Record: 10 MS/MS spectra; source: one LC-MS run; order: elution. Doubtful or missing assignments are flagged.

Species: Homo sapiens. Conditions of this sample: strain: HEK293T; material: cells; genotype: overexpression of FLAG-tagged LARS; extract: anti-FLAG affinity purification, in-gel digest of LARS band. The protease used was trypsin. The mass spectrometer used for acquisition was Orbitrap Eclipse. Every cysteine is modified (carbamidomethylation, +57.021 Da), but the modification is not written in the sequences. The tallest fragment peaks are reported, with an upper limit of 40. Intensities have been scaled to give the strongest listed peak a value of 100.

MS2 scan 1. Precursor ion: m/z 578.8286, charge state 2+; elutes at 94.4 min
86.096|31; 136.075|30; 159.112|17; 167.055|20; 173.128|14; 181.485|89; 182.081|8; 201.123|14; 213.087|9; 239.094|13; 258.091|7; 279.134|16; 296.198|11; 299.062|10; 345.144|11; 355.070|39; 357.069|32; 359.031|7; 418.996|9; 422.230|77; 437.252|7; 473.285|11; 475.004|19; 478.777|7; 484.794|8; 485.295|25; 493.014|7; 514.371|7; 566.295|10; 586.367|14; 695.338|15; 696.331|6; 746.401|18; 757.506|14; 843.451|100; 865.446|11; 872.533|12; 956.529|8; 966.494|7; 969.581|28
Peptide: LSLPCILNAR [99%]
Identified fragments: 843.451 (y7), 422.230 (y7(2+)), 86.096 (imm(L/I)), 746.401 (y6), 173.128 (a2), 586.367 (y5), 201.123 (b2), 296.198 (b3-H2O), 473.285 (y4), 956.529 (y8), 478.777 (y8(2+))

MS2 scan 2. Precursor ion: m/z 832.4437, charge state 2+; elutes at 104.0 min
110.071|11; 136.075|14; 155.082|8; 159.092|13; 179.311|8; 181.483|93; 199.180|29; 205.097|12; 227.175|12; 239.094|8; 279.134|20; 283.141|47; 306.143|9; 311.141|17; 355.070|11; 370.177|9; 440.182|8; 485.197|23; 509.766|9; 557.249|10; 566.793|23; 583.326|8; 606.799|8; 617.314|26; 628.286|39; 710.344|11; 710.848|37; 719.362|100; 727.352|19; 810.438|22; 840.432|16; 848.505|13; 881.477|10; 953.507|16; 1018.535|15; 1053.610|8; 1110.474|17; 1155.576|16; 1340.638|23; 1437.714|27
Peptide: LLPGQSDLLVAHNTW [99%]
Identified fragments: 719.362 (y13(2+)), 283.141 (int(PGQ)), 628.286 (y5), 710.848 (y13-NH3(2+)), 199.180 (a2), 1437.714 (y13), 1340.638 (y12), 485.197 (int(PGQSD)), 727.352 (y6), 840.432 (y7), 1155.576 (y10), 953.507 (y8), 159.092 (imm(W)), 205.097 (y1), 227.175 (b2), 110.071 (imm(H)), 710.344 (y13-H2O(2+)), 557.249 (y4), 306.143 (y2), 155.082 (int(PG))

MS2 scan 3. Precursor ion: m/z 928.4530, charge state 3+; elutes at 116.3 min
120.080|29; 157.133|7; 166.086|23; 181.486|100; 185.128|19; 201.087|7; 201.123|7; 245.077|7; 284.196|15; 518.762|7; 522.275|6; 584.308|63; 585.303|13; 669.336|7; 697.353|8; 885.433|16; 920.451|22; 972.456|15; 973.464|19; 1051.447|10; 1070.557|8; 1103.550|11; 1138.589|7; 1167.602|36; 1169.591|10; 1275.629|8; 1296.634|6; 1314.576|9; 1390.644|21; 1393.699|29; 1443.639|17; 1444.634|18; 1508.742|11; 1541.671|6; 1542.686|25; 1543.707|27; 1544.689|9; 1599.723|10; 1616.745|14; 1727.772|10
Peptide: KEIEDAAQFATADPEPPLEELGYHI [90%]
Identified fragments: 584.308 (y10(2+)), 1167.602 (y10), 1393.699 (y12), 120.080 (imm(F)), 1390.644 (b13), 885.433 (b8), 1616.745 (b15), 1103.550 (b10), 1508.742 (y13), 1599.723 (b15-NH3), 697.353 (y12(2+)), 1275.629 (b12), 1070.557 (y9), 1296.634 (y11)

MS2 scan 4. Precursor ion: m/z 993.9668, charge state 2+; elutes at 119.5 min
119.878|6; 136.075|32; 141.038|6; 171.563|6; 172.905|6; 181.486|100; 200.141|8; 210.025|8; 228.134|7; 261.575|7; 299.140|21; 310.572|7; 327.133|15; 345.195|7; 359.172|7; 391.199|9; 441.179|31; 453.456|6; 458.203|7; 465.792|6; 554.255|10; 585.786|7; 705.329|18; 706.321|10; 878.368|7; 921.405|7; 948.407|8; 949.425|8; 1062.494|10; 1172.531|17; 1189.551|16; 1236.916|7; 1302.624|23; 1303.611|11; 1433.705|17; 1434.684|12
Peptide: YYNLMIQLDQHEGSYL [90%]
Identified fragments: 136.075 (imm(Y)), 441.179 (b3), 1302.624 (y11), 299.140 (a2), 705.329 (y6), 1172.531 (y10-NH3), 1189.551 (y10), 327.133 (b2), 554.255 (b4), 391.199 (int(YNL)), 948.407 (y8), 359.172 (int(NLM))

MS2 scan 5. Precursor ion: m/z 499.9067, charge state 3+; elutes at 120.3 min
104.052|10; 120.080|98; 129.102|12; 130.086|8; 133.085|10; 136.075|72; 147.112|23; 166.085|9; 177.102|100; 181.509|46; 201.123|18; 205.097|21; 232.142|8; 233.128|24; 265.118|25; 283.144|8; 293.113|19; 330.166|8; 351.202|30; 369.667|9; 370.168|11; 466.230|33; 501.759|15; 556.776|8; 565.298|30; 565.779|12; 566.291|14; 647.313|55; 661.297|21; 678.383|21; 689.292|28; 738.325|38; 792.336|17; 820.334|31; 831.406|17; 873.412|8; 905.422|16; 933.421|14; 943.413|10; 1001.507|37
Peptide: GFYEGIMLVDGFK with a sodium ion in place of a proton (+21.982 Da) (unlocalised) [90%]
Identified fragments: 177.102 (a2), 120.080 (imm(F)), 136.075 (imm(Y)), 647.313 (y11(2+)), 466.230 (y4), 820.334 (b7), 351.202 (y3), 565.298 (y5), 689.292 (b6), 147.112 (y1), 678.383 (y6), 661.297 (a6), 205.097 (b2), 792.336 (a7), 905.422 (a8), 933.421 (b8), 129.102 (y1-H2O), 565.779 (y10(2+)), 104.052 (imm(M)), 130.086 (y1-NH3), 556.776 (y10-H2O(2+))

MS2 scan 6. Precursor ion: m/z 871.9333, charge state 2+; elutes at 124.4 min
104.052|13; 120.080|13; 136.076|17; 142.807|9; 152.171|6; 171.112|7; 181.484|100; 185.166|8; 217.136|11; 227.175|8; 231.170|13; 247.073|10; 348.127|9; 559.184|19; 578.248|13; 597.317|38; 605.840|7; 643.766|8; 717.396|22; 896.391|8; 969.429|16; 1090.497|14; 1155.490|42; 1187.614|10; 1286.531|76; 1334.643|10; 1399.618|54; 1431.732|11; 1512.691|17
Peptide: HALFQPCDGEMIIVL [90%]
Identified fragments: 1286.531 (b11), 1399.618 (b12), 1155.490 (b10), 597.317 (b5), 559.184 (int(PCDGE)), 1512.691 (b13), 969.429 (b8), 231.170 (y2), 578.248 (b10(2+)), 120.080 (imm(F)), 104.052 (imm(M)), 227.175 (int(II)), 643.766 (b11(2+))

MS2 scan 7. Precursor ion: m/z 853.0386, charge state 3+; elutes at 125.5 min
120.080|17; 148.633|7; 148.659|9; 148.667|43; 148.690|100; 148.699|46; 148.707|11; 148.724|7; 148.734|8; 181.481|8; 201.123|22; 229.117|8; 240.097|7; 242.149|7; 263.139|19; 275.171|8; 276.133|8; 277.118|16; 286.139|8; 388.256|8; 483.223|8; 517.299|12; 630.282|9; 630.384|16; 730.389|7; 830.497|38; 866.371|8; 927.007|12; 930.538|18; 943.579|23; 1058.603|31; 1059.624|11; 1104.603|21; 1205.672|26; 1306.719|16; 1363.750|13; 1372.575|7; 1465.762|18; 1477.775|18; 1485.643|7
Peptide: FTLDCTHPVEDGIMDAANFEQF [60%]
Identified fragments: 120.080 (imm(F)), 277.118 (y2-NH3), 866.371 (b15(2+)), 276.133 (y2-H2O), 1372.575 (b12), 1485.643 (b13)

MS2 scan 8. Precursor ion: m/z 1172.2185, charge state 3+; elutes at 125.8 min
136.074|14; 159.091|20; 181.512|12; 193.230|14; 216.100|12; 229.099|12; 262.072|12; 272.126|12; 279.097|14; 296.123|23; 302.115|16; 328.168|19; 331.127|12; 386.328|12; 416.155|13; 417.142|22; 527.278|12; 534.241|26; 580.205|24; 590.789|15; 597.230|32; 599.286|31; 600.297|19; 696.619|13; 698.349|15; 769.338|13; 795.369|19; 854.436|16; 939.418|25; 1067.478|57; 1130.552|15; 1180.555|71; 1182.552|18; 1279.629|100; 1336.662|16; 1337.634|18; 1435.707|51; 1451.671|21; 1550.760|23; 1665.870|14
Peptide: IQAEHSESGQLVGVDLNTGEPMVAAEVGVWDNY [90%]
Identified fragments: 1279.629 (b12), 1180.555 (b11), 1067.478 (b10), 1435.707 (b14), 597.230 (y4), 599.286 (int(PMVAAE)), 534.241 (b10(2+)), 939.418 (b9), 580.205 (y4-NH3), 1550.760 (b15), 296.123 (y2), 159.091 (imm(W)), 795.369 (b7), 328.168 (int(PMV)), 302.115 (int(WD)), 1336.662 (b13), 590.789 (b11(2+)), 279.097 (y2-NH3), 136.074 (imm(Y)), 416.155 (int(WDN)), 216.100 (int(NT)), 272.126 (int(GVD)), 229.099 (int(PM))

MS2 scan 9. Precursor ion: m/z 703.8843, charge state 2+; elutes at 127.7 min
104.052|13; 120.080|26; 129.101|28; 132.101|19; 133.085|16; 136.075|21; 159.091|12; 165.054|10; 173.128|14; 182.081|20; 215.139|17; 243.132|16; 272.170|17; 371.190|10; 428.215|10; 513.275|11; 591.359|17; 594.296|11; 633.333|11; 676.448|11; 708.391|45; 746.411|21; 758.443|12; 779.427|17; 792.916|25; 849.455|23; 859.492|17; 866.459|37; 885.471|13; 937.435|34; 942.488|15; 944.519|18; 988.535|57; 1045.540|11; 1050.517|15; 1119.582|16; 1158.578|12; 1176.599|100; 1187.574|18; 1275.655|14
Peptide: KEVFELLEMGVL [99%]
Identified fragments: 1176.599 (b10), 988.535 (b8), 120.080 (imm(F)), 746.411 (b6), 132.101 (y1), 859.492 (b7), 1119.582 (b9), 1275.655 (b11), 885.471 (y8-H2O), 104.052 (imm(M)), 1158.578 (b10-H2O), 633.333 (b5)

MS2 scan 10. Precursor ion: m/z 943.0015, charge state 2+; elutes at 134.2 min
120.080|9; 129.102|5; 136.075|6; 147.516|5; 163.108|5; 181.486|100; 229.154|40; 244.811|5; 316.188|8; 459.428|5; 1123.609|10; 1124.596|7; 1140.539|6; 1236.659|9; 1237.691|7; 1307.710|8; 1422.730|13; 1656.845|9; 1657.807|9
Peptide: SLLHTLEITDLADFSPL [90%]
Identified fragments: 229.154 (y2), 1422.730 (b13), 1123.609 (b10), 1656.845 (b15), 1236.659 (b11), 120.080 (imm(F)), 1307.710 (b12), 316.188 (y3)